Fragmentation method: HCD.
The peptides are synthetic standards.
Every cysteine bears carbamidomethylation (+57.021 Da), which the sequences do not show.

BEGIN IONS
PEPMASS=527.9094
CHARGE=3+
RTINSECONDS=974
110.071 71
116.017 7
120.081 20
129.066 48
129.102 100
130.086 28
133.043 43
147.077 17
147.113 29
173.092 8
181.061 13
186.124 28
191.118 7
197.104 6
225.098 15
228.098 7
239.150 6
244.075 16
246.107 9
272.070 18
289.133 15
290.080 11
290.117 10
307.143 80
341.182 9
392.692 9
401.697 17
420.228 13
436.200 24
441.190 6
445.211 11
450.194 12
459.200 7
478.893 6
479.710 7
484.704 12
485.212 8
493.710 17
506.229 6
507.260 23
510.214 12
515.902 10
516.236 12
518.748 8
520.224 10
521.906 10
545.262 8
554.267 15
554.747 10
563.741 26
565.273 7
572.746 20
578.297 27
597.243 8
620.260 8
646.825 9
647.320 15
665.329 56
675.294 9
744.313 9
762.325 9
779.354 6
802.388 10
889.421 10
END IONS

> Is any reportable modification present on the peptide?
The answer is no.

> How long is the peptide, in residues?
Residues: 14.

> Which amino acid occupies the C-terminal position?
Lysine, K.

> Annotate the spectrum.
147.113 -> y1, 307.143 -> y2, 420.228 -> y3, 507.260 -> y4, 578.297 -> y5, 665.329 -> y6, 802.388 -> y7, 401.697 -> y7^2, 889.421 -> y8, 445.211 -> y8^2, 518.748 -> y9^2, 554.267 -> y10^2, 646.825 -> y12^2, 290.080 -> b2, 459.200 -> b8^2, 129.102 -> y1-H2O, 130.086 -> y1-NH3, 289.133 -> y2-H2O, 290.117 -> y2-NH3, 647.320 -> y6-H2O, 392.692 -> y7-H2O^2, 545.262 -> y10-H2O^2, 272.070 -> b2-H2O, 675.294 -> b6-H2O, 762.325 -> b7-H2O, 450.194 -> b8-H2O^2, 493.710 -> b9-H2O^2, 572.746 -> b11-H2O^2, 521.906 -> prec-H2O^3, 186.124 -> int(GK), 197.104 -> int(SH-CO), 225.098 -> int(SH), 228.098 -> int(SAS-H2O), 246.107 -> int(SAS), 110.071 -> imm(H), 120.081 -> imm(F), 133.043 -> imm(C(cam))

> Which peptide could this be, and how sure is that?
* ECGKAFSHSASLCK (0.99)

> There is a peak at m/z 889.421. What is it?
m/z 889.421 is assigned as y8, that is, the last 8 residues (SHSASLCK), charge 1+.

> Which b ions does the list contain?
b2 and b8.

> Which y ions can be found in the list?
y1, y2, y3, y4, y5, y6, y7, y8, y9, y10 and y12.

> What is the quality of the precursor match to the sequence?
The error is -0.7 ppm, given a calculated m/z of 527.9098.